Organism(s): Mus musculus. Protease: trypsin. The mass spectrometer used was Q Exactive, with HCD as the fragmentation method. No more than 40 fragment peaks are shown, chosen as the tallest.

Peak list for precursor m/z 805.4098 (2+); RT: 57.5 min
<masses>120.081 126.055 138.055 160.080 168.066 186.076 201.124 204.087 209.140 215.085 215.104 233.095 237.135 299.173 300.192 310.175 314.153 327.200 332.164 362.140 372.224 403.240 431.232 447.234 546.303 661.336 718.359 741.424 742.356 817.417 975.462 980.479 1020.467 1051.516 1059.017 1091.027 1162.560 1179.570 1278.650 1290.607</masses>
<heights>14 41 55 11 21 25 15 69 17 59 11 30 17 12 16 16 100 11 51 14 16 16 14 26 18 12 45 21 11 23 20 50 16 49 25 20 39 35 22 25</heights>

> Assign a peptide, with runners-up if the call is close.
MTVVQAYVGDVHYK (99%)

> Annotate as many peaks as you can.
201.124,int. TV
209.140,int. VH-CO
215.085,b(2)-H2O
215.104,int. DV
233.095,b(2)
237.135,int. VH
299.173,int. VQA
300.192,int. TVV
310.175,y(2)
314.153,b(3)-H2O
327.200,int. VVQ
332.164,b(3)
403.240,a(4)
431.232,b(4)
447.234,y(3)
546.303,y(4)
661.336,y(5)
718.359,y(6)
817.417,y(7)
980.479,y(8)
1051.516,y(9)
1162.560,y(10)-NH3
1179.570,y(10)
1278.650,y(11)

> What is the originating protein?
Plasma membrane calcium-transporting ATPase 2 (Atp2b2, Q9R0K7), residues 464 to 477.

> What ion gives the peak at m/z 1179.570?
m/z 1179.570 corresponds to y(10), i.e. the last 10 residues (QAYVGDVHYK), charge 1+.